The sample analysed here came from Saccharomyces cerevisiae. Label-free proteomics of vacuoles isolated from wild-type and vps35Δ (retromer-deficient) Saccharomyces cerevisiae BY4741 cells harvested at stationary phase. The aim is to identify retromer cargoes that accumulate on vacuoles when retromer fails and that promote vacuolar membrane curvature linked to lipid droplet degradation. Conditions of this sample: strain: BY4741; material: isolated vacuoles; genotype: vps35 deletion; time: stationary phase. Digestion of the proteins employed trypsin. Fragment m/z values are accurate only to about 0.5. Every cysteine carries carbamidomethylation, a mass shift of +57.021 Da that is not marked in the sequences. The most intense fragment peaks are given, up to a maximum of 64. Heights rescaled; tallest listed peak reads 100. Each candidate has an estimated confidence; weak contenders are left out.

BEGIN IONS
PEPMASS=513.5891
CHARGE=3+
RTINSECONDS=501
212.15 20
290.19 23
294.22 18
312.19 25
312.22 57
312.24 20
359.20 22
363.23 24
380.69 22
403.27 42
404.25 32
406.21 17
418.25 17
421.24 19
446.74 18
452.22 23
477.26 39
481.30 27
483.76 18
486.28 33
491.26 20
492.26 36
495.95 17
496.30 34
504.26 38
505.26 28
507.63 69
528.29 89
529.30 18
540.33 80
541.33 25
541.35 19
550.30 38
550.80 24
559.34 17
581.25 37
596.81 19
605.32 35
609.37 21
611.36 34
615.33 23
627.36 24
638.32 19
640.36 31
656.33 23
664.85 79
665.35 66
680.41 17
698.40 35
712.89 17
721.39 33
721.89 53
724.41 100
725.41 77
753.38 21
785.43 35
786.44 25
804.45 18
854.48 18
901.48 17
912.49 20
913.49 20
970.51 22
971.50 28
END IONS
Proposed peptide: PLTQEANSSAHIDR
Conf.: confident
Lower-ranked matches: -
Modified residues: none; Elemental formula: C63H103N21O24; Calculated monoisotopic mass: 1537.7485 Da; Mass error: -2.0 ppm; Protein match: Putative metabolite transport protein YDL199C (YDL199C, Q12407); Location: 13-26
Matched peaks:
y2 290.19
b3-H2O 294.22
b3 312.22
y3 403.27
b8++ 421.24
b10-H2O++ 491.26
prec-H2O+++ 507.63
y4 540.33
y4 13C 541.33
y10++ 550.30
y5 611.36
b6 640.36
y12++ 664.85
y6-H2O 680.41
y6 698.40
y13++ 721.39
y7 785.43
y9 970.51